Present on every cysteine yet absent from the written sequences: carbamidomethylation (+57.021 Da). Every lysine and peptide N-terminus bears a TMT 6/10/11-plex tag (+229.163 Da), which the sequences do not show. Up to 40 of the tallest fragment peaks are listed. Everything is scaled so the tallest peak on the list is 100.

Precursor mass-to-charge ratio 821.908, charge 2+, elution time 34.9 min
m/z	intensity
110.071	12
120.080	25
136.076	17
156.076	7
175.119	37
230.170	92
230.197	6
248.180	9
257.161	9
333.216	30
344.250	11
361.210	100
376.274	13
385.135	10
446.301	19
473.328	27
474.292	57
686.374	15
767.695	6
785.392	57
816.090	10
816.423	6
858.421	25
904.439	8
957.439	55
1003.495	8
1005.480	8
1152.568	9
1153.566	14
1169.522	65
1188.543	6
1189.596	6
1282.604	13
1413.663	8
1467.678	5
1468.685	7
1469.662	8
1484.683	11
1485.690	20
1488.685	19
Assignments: 175.119 = y1 +R, 785.392 = y6, 957.439 = y8 +GD, 1169.522 = y10 +PD, 1282.604 = y11 +I, 361.210 = b1 +M, 474.292 = b2 +I, 686.374 = b4 +PD, 858.421 = b6 +GD, 1005.480 = b7 +F, 1468.685 = b11, 257.161 = y2-NH3, 1188.543 = b9-H2O, 333.216 = a1, 446.301 = a2, 385.135 = int. PDGD, 120.080 = Imm-F, 136.076 = Imm-Y, 230.170 = cleaved tag
Best hit: MIPDGDFNSYVR
P(correct): 99%
Next best: none close
PTMs: only the fixed ones; Formula: C70[13C]4H112N17[15N]O22S; Matched intensity: 75%; Backbone bonds with an ion: 6 of 11; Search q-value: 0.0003; Specificity: one end was not made by the enzyme; Order not shown by the fragments: P3-D4, G5-D6, N8-V11

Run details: Origin (species): Homo sapiens. The sample: material: vitreous humor. Proteolysis: trypsin. Instrument and fragmentation method: Orbitrap Exploris 480, HCD.